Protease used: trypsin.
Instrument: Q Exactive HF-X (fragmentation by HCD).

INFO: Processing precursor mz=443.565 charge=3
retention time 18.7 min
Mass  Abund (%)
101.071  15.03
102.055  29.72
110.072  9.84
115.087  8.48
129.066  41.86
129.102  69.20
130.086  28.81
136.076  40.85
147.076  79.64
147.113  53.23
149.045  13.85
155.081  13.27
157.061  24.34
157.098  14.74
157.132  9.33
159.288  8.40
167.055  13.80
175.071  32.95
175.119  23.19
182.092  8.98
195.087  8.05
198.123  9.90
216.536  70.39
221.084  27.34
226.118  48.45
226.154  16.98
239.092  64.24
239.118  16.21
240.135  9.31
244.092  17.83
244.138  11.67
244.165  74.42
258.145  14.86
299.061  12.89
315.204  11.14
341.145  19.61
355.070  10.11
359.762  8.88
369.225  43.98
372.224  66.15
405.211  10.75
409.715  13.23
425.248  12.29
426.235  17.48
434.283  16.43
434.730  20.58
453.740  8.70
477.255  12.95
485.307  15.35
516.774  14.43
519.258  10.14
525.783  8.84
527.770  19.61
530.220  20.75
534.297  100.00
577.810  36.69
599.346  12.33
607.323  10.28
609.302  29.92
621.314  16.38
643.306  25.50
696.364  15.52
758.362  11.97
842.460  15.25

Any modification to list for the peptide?
No, none to report.

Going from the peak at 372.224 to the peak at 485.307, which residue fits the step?
A residue mass of 113.084, that of leucine or isoleucine (L/I), matches the observed gap of 113.083.

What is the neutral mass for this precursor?
1327.673 Da, the result of (m/z minus 1.00728) times 3.

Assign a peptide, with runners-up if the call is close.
{"SSSPQDKNLPQK": 0.99}

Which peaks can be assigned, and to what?
y_1 147.113; y_3 372.224; y_4 485.307; y_5 599.346; y_7 842.460; y_9++ 534.297; y_10++ 577.810; b_2 175.071; y_1-H2O 129.102; y_1-NH3 130.086; y_2-NH3 258.145; y_8-NH3++ 477.255; y_9-NH3++ 525.783; b_2-H2O 157.061; b_3-H2O 244.092; b_4-H2O 341.145; a_2 147.076; int PQDKNL 696.364; imm Q 101.071